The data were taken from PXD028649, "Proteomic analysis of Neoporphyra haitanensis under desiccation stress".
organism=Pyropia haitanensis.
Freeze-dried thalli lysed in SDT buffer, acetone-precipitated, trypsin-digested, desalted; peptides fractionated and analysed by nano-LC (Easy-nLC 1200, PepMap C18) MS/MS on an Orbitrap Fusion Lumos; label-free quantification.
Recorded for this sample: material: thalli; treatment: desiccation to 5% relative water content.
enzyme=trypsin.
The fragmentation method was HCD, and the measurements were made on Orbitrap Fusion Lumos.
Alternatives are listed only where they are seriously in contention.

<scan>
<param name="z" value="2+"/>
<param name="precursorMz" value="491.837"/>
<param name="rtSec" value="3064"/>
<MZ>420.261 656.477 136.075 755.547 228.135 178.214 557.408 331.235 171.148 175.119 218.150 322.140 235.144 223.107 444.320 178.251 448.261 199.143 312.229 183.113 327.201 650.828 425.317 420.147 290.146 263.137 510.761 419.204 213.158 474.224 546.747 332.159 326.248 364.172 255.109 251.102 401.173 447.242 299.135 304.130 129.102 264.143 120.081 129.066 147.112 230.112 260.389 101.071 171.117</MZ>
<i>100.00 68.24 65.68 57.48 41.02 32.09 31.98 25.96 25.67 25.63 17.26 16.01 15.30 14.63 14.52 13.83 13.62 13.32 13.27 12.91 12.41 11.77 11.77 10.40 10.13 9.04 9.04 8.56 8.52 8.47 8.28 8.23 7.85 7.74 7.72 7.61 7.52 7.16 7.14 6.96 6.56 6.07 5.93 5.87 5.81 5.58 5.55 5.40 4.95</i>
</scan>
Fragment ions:
- a2, 101.071
- b2, 129.066
- y1-H2O, 129.102
- y1, 147.112
- y2, 218.150
- b3, 228.135
- internal VVL, 312.229
- b4, 327.201
- y3, 331.235
- y4, 444.320
- y5, 557.408
- y6, 656.477
- y7, 755.547
Best candidate: GAVVVLLLAK
Match probability: 0.99
Not ruled out: nothing close
Modified residues: none; Monoisotopic mass: 981.6587 Da; Share of listed intensity explained: 36%; Bond coverage: 8 of 9; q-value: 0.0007; Source protein: Uncharacterized protein (I4F81_005569, A0ACC3BZ68); Protein positions: 324-333